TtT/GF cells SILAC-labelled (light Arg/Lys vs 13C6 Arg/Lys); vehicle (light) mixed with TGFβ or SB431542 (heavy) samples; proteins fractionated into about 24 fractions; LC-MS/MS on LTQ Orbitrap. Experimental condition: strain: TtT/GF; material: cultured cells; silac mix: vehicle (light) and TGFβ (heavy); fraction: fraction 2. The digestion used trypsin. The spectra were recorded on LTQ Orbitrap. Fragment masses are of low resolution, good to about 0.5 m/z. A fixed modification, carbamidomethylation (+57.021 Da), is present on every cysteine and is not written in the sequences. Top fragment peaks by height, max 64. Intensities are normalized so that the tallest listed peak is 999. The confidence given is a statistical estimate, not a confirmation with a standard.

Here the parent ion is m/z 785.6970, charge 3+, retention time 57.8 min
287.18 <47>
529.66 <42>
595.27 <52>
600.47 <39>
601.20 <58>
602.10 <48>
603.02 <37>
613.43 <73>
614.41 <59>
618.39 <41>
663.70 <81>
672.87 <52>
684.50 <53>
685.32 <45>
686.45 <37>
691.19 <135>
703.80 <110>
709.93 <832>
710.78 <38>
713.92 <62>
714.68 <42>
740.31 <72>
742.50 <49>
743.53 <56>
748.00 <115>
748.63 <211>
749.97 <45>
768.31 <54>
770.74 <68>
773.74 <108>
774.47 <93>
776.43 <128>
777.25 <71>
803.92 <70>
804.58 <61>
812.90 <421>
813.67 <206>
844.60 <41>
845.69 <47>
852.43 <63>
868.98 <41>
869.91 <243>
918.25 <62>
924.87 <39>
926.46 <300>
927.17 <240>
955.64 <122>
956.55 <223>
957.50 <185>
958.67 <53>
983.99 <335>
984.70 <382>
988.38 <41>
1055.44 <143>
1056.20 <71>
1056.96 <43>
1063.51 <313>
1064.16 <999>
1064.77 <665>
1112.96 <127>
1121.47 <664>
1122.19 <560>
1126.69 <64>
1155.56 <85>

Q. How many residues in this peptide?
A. Number of residues: 20.

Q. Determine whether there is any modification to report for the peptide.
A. Yes. The peptide carries the following: a heavy SILAC label on K19 and a heavy SILAC label on K20.

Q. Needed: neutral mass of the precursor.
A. In daltons, 2354.069, from (m/z − 1.00728) × 3.

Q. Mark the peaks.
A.
287.18 y2
595.27 y6-H2O
601.20 b5-NH3
613.43 y6
684.50 y12^2
709.93 y18^3
748.63 y13^2
812.90 y14^2
869.91 y15^2
926.46 y9 or y16^2
983.99 y17^2
988.38 b8
1055.44 y18-NH3^2 or y18-H2O^2
1064.16 y18^2
1112.96 y19-NH3^2 or y19-H2O^2
1121.47 y19^2

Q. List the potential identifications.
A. IDCDNLEQYFMQQGGGPDK[Label:13C(6)]K[Label:13C(6)]
P(correct): 99%
Competing matches: none found